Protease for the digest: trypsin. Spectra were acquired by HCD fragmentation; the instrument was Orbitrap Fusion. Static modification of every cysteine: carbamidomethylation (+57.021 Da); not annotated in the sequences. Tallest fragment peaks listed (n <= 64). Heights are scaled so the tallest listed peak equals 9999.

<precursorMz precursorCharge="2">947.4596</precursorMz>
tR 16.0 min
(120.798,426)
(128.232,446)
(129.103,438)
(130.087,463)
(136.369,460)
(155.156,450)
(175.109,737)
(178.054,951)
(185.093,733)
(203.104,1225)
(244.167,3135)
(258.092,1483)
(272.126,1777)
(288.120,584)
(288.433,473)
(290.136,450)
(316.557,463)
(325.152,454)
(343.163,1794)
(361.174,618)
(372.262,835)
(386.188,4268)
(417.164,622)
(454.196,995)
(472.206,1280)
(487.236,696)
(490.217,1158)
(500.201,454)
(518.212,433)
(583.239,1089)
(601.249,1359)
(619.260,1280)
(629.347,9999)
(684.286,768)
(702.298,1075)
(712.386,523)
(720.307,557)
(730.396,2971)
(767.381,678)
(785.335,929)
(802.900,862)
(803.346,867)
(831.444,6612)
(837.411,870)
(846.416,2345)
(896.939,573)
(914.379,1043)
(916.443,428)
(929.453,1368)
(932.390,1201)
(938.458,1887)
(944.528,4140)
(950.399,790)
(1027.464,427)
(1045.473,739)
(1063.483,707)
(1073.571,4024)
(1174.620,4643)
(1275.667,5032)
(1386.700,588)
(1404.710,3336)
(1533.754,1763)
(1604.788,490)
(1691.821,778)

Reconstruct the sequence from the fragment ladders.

The precursor appears at m/z 947.4596 with charge 2+; its neutral mass is 1892.905 Da.

The y series goes from the C-terminus, and its starting value is water plus a proton (19.018):
y2 244.167: +225.149 = a gap (could be K + P, in either order)
y3 372.262: +128.095 = K
y5 629.347: +257.085 = a gap (could be C(+57.02) + P, or E + Q, in either order)
y6 730.396: +101.049 = T
y7 831.444: +101.048 = T
y8 944.528: +113.084 = L/I
y9 1073.571: +129.043 = E
y10 1174.620: +101.049 = T
y11 1275.667: +101.047 = T
y12 1404.710: +129.043 = E
y13 1533.754: +129.044 = E
y14 1604.788: +71.034 = A
y15 1691.821: +87.033 = S
End of the y ladder to MH+: 202.09 = a gap (could be A + M, or T + T, in either order)

b series, read from the N-terminus, starting from a proton (1.007):
b2 203.104: +202.097 = a gap (could be A + M, or T + T, in either order)
b3 290.136: +87.032 = S
b4 361.174: +71.038 = A
b5 490.217: +129.043 = E
b6 619.260: +129.043 = E
b7 720.307: +101.047 = T
b9 950.399: +230.092 = a gap (could be E + T, or M + V, in either order)
b10 1063.483: +113.084 = L/I

These singly charged ions give only part of the sequence: <gap 202.097>SAEETTELTT<gap 257.085>K<gap 225.149>. Leu and Ile weigh the same, so both are written L.

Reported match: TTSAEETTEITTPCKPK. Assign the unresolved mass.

Gap 202.097 -> TT (202.095)
Gap 257.085 -> PC(cam) (257.083)
Gap 225.149 -> PK (225.148)
Calculated mass 1892.904 Da; observed 1892.905 Da.

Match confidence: very high
Peak assignments: y1-H2O = 129.103; y1-NH3 = 130.087; a2 = 175.109; b2-H2O = 185.093; b2 = 203.104; y2 = 244.167; int. PC = 258.092; b3-H2O = 272.126; int. SAE = 288.120; b3 = 290.136; b4-H2O = 343.163; b4 = 361.174; y3 = 372.262; int. PCK = 386.188; int. SAEE = 417.164; b5-H2O = 472.206; int. TPCK = 487.236; b5 = 490.217; b6-H2O = 601.249; b6 = 619.260; y5 = 629.347; b7-H2O = 702.298; y6-H2O = 712.386; b7 = 720.307; y6 = 730.396; y13++ = 767.381; y14++ = 802.900; b8-H2O = 803.346; y7 = 831.444; y15-H2O++ = 837.411; y15++ = 846.416; y16++ = 896.939; b9-H2O = 932.390; parent-H2O++ = 938.458; y8 = 944.528; b9 = 950.399; b10-H2O = 1045.473; b10 = 1063.483; y9 = 1073.571; y10 = 1174.620; y11 = 1275.667; y12-H2O = 1386.700; y12 = 1404.710; y13 = 1533.754; y14 = 1604.788; y15 = 1691.821